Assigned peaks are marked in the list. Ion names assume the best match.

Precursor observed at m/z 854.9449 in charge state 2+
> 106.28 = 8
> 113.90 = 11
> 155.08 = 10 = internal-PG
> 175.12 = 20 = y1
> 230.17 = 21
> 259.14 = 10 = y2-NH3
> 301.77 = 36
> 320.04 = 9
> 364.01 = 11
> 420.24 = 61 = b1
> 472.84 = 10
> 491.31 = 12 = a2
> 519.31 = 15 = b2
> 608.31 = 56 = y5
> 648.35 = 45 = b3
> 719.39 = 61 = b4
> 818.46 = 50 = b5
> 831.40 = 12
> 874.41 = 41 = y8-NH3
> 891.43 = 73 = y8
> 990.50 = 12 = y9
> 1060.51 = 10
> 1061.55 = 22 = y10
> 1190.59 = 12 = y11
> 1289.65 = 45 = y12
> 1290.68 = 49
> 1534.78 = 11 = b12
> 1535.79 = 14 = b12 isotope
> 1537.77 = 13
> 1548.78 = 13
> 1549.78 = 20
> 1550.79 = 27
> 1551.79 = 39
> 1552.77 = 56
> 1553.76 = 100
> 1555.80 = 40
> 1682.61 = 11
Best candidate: [+304.2071]-DVEAVPGEGFQTR
Match probability: 99%
Mass error: -0.0 ppm
Backbone bonds with an ion: 7 of 12
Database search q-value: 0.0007

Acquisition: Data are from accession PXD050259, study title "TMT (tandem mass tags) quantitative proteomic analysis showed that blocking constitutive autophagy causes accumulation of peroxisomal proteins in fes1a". The origin of the sample is Arabidopsis thaliana. Sample details: material: seedlings; medium: MS solid medium. The peptides result from digestion with trypsin. Run on Q Exactive HF, fragmented with HCD.